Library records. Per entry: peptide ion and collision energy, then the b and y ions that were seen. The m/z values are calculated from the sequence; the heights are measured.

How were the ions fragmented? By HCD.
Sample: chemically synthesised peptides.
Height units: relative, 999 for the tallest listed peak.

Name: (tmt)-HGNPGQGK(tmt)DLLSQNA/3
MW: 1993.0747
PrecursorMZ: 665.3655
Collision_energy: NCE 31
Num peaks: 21
204.098 280 y(2)
269.650 120 b(3)^2
318.177 40 b(4)^2
332.156 60 y(3)
346.688 210 b(5)^2
367.229 90 b(1)
410.717 160 b(6)^2
419.188 90 y(4)
424.251 50 b(2)
439.228 50 b(7)^2
538.294 699 b(3)
617.857 200 b(8)^2
675.370 629 b(9)^2
692.368 120 b(5)
728.901 120 y(12)^2
731.912 779 b(10)^2
788.454 999 b(11)^2
820.426 60 b(6)
831.970 270 b(12)^2
895.999 260 b(13)^2
1174.663 30 y(9)

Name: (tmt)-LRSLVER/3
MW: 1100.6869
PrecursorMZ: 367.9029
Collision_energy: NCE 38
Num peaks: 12
175.119 999 y(1)
250.181 270 b(2)^2
293.697 200 b(3)^2
304.162 340 y(2)
343.254 200 b(1)
350.239 230 b(4)^2
380.227 70 y(6)^2
399.774 130 b(5)^2
403.230 639 y(3)
516.314 190 y(4)
603.346 310 y(5)
699.471 20 b(4)

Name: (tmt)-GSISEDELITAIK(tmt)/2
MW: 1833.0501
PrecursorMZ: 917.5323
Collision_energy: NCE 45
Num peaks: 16
287.192 290 b(1)
374.224 739 b(2)
376.276 559 y(1)
487.308 350 b(3)
489.360 200 y(2)
560.397 130 y(3)
574.340 240 b(4)
661.445 140 y(4)
703.382 180 b(5)
774.529 40 y(5)
818.409 999 b(6)
887.613 10 y(6)
947.452 729 b(7)
1060.536 230 b(8)
1173.620 50 b(9)
1274.668 10 b(10)

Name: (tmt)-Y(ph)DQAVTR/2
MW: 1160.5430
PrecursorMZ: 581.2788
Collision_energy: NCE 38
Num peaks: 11
175.119 999 y(1)
276.167 250 y(2)
375.235 110 y(3)
446.272 90 y(4)
473.200 60 b(1)
574.331 509 y(5)
588.227 450 b(2)
689.358 80 y(6)
716.285 310 b(3)
787.323 480 b(4)
886.391 230 b(5)

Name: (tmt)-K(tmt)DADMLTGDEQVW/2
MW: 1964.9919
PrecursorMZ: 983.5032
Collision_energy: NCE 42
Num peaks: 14
205.097 631 y(1)
304.166 158 y(2)
566.825 631 b(6)^2
587.428 263 b(1)
617.349 210 b(7)^2
645.860 105 b(8)^2
702.455 421 b(2)
703.374 894 b(9)^2
767.895 158 b(10)^2
773.492 53 b(3)
888.519 999 b(4)
1019.560 263 b(5)
1132.644 105 b(6)
1405.740 105 b(9)

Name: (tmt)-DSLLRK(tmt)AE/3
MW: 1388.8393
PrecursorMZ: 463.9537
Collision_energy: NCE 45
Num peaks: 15
148.060 170 y(1)
219.098 90 y(2)
345.197 649 b(1)
366.732 30 y(4)^2
407.753 150 b(5)^2
423.274 70 y(5)^2
432.229 999 b(2)
479.816 30 y(6)^2
523.332 420 y(7)^2
545.313 789 b(3)
576.355 270 y(3)
586.382 40 b(6)^2
658.397 190 b(4)
732.457 10 y(4)
814.498 90 b(5)

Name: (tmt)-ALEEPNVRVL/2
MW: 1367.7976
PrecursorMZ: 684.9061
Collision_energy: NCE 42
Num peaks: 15
132.102 130 y(1)
231.170 220 y(2)
301.207 639 b(1)
387.271 110 y(3)
414.291 300 b(2)
486.340 110 y(4)
543.334 579 b(3)
569.825 230 b(8)^2
672.377 999 b(4)
697.436 929 y(6)
826.478 200 y(7)
883.472 400 b(6)
955.521 150 y(8)
982.541 90 b(7)
1068.605 200 y(9)

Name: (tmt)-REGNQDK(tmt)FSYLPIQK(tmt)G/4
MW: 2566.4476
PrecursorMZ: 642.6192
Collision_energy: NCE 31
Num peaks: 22
281.182 20 y(3)^2
386.250 260 y(5)^2
429.579 10 b(7)^3
433.297 150 y(2)
442.792 30 y(6)^2
465.236 60 b(6)^2
478.602 20 b(8)^3
507.612 80 b(9)^3
561.356 350 y(3)
561.967 360 b(10)^3
599.661 999 b(11)^3
632.012 250 b(12)^3
669.707 180 b(13)^3
674.440 130 y(4)
712.393 60 b(14)^3
760.915 30 b(9)^2
771.493 430 y(5)
820.003 20 y(10)^2
842.446 170 b(10)^2
898.988 240 b(11)^2
929.464 10 b(6)
1004.057 20 b(13)^2